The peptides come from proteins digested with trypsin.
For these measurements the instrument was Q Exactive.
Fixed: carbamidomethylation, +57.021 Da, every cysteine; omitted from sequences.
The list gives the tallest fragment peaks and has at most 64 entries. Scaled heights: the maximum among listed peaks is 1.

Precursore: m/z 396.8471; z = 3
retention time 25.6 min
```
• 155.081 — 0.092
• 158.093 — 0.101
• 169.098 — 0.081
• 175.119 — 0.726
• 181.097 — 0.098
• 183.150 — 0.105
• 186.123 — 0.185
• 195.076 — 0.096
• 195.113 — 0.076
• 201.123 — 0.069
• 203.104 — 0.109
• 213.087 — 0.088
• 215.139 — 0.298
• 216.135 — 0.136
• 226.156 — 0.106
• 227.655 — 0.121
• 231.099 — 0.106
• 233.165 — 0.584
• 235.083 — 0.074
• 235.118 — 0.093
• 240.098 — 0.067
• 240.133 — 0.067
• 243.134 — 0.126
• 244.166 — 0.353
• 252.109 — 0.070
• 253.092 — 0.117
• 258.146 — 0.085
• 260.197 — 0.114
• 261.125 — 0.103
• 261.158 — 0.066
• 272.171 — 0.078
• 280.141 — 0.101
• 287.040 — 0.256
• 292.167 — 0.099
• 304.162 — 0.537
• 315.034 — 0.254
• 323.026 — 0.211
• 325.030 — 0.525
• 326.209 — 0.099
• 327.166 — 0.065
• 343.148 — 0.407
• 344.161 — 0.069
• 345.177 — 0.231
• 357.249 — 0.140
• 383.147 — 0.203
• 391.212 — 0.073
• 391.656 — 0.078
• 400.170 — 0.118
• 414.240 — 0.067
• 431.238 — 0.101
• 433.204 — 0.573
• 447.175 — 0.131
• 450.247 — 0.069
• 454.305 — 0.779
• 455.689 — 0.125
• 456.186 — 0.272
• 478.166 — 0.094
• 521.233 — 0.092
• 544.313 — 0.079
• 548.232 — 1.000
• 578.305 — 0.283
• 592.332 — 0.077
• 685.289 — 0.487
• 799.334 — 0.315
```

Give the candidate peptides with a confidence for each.
FIENHDEER (99%)

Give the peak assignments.
y1-NH3 (158.093) | y1 (175.119) | internal-IE-CO (215.139) | a2 (233.165) | internal-IE (243.134) | internal-NH (252.109) | internal-HD (253.092) | b2 (261.158) | y2 (304.162) | y5++ (343.148) | y6-NH3++ (391.656) | y6++ (400.170) | y3 (433.204) | y7-H2O++ (455.689) | y8++ (521.233) | y4 (548.232) | y5 (685.289) | y6 (799.334)